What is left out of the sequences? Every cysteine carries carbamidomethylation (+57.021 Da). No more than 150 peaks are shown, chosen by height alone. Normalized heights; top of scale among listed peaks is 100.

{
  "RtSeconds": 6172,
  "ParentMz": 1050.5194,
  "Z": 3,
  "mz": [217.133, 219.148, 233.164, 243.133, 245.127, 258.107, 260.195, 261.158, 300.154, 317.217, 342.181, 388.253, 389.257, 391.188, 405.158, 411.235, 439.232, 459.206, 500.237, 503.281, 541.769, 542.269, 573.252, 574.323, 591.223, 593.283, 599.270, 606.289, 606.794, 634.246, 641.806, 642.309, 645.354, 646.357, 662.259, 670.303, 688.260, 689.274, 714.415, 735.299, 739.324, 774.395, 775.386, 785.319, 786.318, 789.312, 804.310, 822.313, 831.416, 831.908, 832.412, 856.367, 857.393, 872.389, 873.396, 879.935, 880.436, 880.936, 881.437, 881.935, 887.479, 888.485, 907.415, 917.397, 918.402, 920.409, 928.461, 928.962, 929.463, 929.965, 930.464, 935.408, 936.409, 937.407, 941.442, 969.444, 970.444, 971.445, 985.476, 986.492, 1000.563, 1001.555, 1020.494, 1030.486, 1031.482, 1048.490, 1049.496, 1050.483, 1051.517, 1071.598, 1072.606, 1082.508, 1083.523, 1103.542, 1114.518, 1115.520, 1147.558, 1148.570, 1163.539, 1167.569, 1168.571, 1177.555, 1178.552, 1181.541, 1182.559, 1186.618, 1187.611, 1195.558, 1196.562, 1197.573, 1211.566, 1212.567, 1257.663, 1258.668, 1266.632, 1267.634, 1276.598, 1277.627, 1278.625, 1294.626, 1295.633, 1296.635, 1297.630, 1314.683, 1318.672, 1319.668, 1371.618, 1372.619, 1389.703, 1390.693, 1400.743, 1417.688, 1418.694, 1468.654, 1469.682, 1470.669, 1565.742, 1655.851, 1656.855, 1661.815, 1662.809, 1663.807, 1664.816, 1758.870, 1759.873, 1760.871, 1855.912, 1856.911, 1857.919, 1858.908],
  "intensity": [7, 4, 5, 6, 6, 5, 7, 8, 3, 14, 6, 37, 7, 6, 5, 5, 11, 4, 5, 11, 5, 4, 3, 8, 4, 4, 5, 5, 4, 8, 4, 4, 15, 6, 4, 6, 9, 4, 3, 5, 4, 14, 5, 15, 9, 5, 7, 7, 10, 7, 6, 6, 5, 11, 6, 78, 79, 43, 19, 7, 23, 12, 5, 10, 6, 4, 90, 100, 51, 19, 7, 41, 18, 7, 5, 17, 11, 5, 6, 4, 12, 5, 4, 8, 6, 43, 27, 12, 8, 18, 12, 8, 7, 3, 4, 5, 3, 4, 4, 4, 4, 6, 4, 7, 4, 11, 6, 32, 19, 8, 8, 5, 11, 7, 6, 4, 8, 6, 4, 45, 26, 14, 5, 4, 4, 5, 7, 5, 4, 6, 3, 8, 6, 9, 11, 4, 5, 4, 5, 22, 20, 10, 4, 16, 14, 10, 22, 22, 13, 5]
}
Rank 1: KTECDTSLIFVPPPFCADAILEAADAGIK (confidence 0.99)
Modified residues: only the fixed ones | Chemical formula: C140H221N33O45S2 | Precursor mass error: -3.1 ppm | Protein match: Succinate--CoA ligase [ADP-forming] subunit alpha (sucD, A0A0K2G850) | Residues: 63-91 | Organism: Nitrospira moscoviensis | Precursor neutral mass: 3148.536 Da
Assignments: 217.13 PF-CO internal; 233.16 IF-CO internal; 243.13 LE internal; 245.13 PF internal; 258.11 ADA internal; 260.20 y2; 261.16 IF internal; 300.15 DAI internal; 317.22 y3; 342.18 PPF internal; 388.25 y4; 389.26 y4 13C; 405.16 PFC internal; 439.23 PPPF internal; 459.21 b8-H2O++; 503.28 y5; 591.22 PFCAD internal; 634.25 b5; 645.35 y7; 646.36 y7 13C; 662.26 PFCADA internal; 735.30 b6; 774.40 y8; 804.31 b7-H2O; 831.42 y16++; 879.94 y17++; 880.44 y17++ 13C; 880.94 y17++ 13C2; 881.44 y17++ 13C3; 887.48 y9; 888.49 y9 13C; 907.42 a8; 917.40 b8-H2O; 918.40 b8-H2O 13C; 928.46 y18++; 928.96 y18++ 13C; 929.46 y18++ 13C2; 929.97 y18++ 13C3; 935.41 b8; 936.41 b8 13C; 937.41 b8 13C2; 1000.56 y10; 1020.49 a9; 1030.49 b9-H2O; 1031.48 b9-H2O 13C; 1048.49 b9; 1049.50 b9 13C; 1071.60 y11; 1072.61 y11 13C; 1167.57 a10; 1168.57 a10 13C; 1177.56 b10-H2O; 1178.55 b10-H2O 13C; 1186.62 y12; 1187.61 y12 13C; 1195.56 b10; 1196.56 b10 13C; 1197.57 b10 13C2; 1257.66 y13; 1258.67 y13 13C; 1266.63 a11; 1267.63 a11 13C; 1294.63 b11; 1295.63 b11 13C; 1296.64 b11 13C2; 1297.63 b11 13C3; 1417.69 y14; 1418.69 y14 13C; 1661.82 y16; 1662.81 y16 13C; 1663.81 y16 13C2; 1664.82 y16 13C3; 1758.87 y17; 1759.87 y17 13C; 1760.87 y17 13C2; 1855.91 y18; 1856.91 y18 13C; 1857.92 y18 13C2; 1858.91 y18 13C3

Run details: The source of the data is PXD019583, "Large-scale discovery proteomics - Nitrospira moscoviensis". Sample: Nitrospira moscoviensis. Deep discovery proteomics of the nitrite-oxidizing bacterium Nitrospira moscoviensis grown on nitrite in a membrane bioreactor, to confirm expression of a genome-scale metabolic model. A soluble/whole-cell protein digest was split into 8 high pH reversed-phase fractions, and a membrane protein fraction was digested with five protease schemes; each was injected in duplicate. Recorded for this sample: run type: fraction series; strain: M-1; genome: NZ_CP011801.1; material: cells; medium: NOB mineral salts medium with nitrite; setting: membrane bioreactor, steady state; extract: soluble protein fraction, high pH reversed-phase fractionated; fraction: high pH fraction 6. Digestion protease: trypsin. Analysis was carried out on Q Exactive.